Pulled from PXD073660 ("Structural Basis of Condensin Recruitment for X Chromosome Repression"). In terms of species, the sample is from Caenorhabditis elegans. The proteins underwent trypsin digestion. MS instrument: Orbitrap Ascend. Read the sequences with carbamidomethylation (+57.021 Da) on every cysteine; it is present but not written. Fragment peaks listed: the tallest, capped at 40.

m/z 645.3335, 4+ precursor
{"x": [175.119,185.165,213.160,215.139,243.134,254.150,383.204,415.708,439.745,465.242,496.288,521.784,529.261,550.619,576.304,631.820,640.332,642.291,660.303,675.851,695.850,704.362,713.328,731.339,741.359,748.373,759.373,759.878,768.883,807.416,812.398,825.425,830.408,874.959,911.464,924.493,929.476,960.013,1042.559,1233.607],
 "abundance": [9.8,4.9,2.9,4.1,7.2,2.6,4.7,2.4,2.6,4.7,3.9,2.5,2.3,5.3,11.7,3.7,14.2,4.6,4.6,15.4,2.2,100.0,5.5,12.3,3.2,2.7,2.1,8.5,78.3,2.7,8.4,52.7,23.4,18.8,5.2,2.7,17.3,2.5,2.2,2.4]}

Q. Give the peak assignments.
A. y1 +R at 175.119, y6 2+ at 383.204, y7 2+ +I at 439.745, y8 2+ +I at 496.288, y9 2+ +C at 576.304, y10 2+ +Q at 640.332, y11 2+ +A at 675.851, y12 2+ +G at 704.362, y13 2+ +E at 768.883, y14 2+ +L at 825.425, y14 3+ at 550.619, y15 2+ +V at 874.959, y16 2+ +V at 924.493, y17 2+ +A at 960.013, y21 3+ at 807.416, b5 at 529.261, b6 +M at 660.303, b7 +A at 731.339, b8 +V at 830.408, b9 +V at 929.476, b10 +L at 1042.559, y6-NH3 at 748.373, y10-NH3 2+ at 631.820, y12-NH3 2+ at 695.850, y13-H2O 2+ at 759.878, b3-H2O at 254.150, b6-H2O at 642.291, b7-H2O at 713.328, b8-H2O at 812.398, b9-H2O at 911.464, internal VL-CO at 185.165, internal VL at 213.160, internal LE-CO at 215.139, internal LE at 243.134

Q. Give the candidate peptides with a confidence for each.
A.
1) ASIQEMAVVLEGAQCIIGYRVDR (near certain)